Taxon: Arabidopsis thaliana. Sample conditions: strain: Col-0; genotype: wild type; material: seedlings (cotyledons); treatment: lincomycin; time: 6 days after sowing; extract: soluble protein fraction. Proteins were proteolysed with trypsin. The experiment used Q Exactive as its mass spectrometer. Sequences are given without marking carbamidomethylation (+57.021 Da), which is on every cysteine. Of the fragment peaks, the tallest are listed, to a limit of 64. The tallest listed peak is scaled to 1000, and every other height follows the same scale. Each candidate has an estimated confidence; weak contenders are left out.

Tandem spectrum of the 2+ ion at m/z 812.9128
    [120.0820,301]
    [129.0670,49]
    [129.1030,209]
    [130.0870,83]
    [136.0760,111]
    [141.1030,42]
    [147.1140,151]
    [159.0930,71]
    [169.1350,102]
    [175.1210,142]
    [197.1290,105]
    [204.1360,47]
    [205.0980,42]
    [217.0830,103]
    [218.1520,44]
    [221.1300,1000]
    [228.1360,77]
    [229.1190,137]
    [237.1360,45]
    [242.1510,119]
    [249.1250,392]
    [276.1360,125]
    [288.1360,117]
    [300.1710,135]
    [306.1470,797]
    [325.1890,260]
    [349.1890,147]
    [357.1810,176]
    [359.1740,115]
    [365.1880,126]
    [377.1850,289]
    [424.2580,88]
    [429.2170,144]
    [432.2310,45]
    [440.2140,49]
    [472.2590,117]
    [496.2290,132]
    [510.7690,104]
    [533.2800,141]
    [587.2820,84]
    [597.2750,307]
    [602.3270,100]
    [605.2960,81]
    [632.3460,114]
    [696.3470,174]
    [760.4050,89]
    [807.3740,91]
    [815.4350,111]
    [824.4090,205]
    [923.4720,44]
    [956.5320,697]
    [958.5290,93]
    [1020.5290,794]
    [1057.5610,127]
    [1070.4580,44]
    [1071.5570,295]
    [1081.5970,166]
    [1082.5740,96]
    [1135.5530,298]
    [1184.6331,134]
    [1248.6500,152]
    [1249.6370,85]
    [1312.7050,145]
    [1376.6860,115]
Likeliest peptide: TFGALDPVQVTMM(ox)AK, probability 0.70; else TFGALDPVQVTM(ox)MAK, probability 0.30
These differ only in where the modification sits.
Peak identities for the leading candidate:
m/z 120.0820: imm(F)
m/z 129.0670: internal GA
m/z 129.1030: y1-H2O
m/z 130.0870: y1-NH3
m/z 147.1140: y1
m/z 169.1350: internal PV-CO
m/z 197.1290: internal PV
m/z 205.0980: internal FG
m/z 218.1520: y2
m/z 221.1300: a2
m/z 228.1360: internal VQ
m/z 229.1190: internal LD
m/z 242.1510: internal GAL
m/z 249.1250: b2
m/z 276.1360: internal FGA
m/z 288.1360: b3-H2O
m/z 306.1470: b3
m/z 325.1890: internal PVQ
m/z 349.1890: a4
m/z 357.1810: internal GALD
m/z 359.1740: b4-H2O
m/z 365.1880: y3
m/z 377.1850: b4
m/z 424.2580: internal PVQV
m/z 432.2310: y4-CH4SO
m/z 440.2140: internal DPVQ
m/z 472.2590: b5-H2O
m/z 496.2290: y4
m/z 510.7690: y9^2
m/z 533.2800: y5-CH4SO
m/z 587.2820: b6-H2O
m/z 597.2750: y5
m/z 605.2960: b6
m/z 632.3460: y6-CH4SO
m/z 696.3470: y6
m/z 760.4050: y7-CH4SO
m/z 807.3740: y7-NH3
m/z 824.4090: y7
m/z 923.4720: y8
m/z 956.5320: y9-CH4SO
m/z 1020.5290: y9
m/z 1071.5570: y10-CH4SO
m/z 1135.5530: y10
m/z 1248.6500: y11
m/z 1312.7050: y13-CH4SO
m/z 1376.6860: y13